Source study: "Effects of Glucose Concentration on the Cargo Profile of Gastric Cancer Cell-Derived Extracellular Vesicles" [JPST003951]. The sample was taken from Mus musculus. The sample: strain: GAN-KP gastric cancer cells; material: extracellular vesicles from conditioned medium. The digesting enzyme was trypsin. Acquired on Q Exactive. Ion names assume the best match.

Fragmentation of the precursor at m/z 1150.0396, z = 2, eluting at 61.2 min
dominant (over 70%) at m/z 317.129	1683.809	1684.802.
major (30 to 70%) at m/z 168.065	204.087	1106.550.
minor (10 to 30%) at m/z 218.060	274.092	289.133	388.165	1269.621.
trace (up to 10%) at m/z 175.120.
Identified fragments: y_1 = 175.120 | b_2 = 218.060 | a_3 = 289.133 | b_3 = 317.129 | b_4 = 388.165 | y_9 = 1106.550 | y_10 = 1269.621 | y_13 = 1683.809 | y_13 M+1 = 1684.802
Peptide: C(+57.02)GVALDPWMYPVNEELYSR, probable, 90%
PTMs: carbamidomethylation on C1
Elemental formula: C103H151N25O31S2
Precursor error: +8.6 ppm
Backbone bonds with an ion: 7 of 18
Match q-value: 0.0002
Organism: Mus musculus
Order not shown by the fragments: C1-G2, L5-D6, P7-M9, P11-S18